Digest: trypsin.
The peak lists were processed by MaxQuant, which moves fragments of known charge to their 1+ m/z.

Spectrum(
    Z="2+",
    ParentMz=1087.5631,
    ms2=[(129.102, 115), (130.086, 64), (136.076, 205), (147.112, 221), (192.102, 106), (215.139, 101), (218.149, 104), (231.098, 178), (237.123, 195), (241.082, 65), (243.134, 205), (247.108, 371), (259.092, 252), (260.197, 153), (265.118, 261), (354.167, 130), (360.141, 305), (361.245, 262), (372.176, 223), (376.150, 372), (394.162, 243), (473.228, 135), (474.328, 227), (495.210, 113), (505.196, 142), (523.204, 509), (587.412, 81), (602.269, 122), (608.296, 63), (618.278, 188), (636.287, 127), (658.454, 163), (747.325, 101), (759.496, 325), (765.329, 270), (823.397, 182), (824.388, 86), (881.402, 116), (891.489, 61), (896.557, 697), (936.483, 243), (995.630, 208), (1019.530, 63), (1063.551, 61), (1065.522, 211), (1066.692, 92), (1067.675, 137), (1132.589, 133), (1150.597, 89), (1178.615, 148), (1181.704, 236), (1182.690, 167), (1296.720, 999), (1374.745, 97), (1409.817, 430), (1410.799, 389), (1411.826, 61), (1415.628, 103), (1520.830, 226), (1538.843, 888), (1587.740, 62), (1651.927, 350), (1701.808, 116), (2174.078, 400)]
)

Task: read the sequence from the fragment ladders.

The precursor has m/z 1087.5631 and charge 2+, which gives a neutral mass of 2173.112 Da.

From the C-terminus, the y series, with water plus one proton (19.018) as its origin:
y1 147.112: +128.094 = K
y2 260.197: +113.085 = L/I
y3 361.245: +101.048 = T
y4 474.328: +113.083 = L/I
y5 587.412: +113.084 = L/I
y6 658.454: +71.042 = A
y7 759.496: +101.042 = T
y8 896.557: +137.061 = H
y9 995.630: +99.073 = V
y(n) 1296.720: +301.090 = a gap that may be D + W (this step gives no order)
y(n) 1538.843: +242.123 = a gap that may be E + L/I, or K + N (this step gives no order)
y(n) 1651.927: +113.084 = L/I
Beyond the last y ion, up to the whole peptide (MH+): 522.19 = residues left unassigned

For the b series, read from the N-terminus and start from a proton (1.007):
b2 265.118: +264.111 = a gap that may be T + Y (this step gives no order)
b3 394.162: +129.044 = E
b4 523.204: +129.042 = E
b5 636.287: +113.083 = L/I
b6 765.329: +129.042 = E
b(n) 1415.628: +650.299 = residues left unassigned

Across the two ladders, b 765.329 to the complement of y 1296.720: 113.08 = L/I

These steps get as far as [264.111 Da]EELEL[301.090 Da]VHTALLTLK, leaving the gaps open. Leu and Ile weigh the same, so both are written L.

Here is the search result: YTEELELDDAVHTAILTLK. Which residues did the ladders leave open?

YT accounts for the 264.111 gap (calc. 264.111).
DDA accounts for the 301.090 gap (calc. 301.091).
Whole peptide: calculated 2173.115 Da, measured 2173.112.

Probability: 0.99
Ions assigned:
y1	147.112
y2	260.197
y3	361.245
y4	474.328
y5	587.412
y6	658.454
y7	759.496
y8	896.557
y9	995.630
y12	1296.720
y14	1538.843
y15	1651.927
b2	265.118
b3	394.162
b4	523.204
b5	636.287
b6	765.329
b12	1415.628
y1-H2O	129.102
y1-NH3	130.086
y14-H2O	1520.830
b2-H2O	247.108
b3-H2O	376.150
b4-H2O	505.196
b5-H2O	618.278
b6-H2O	747.325
a2	237.123
a4	495.210
a5	608.296
int LT	215.139
int TE	231.098
int EE-H2O	241.082
int EL	243.134
int EE	259.092
int EEL-H2O	354.167
int TEE	360.141
int EEL	372.176
imm Y	136.076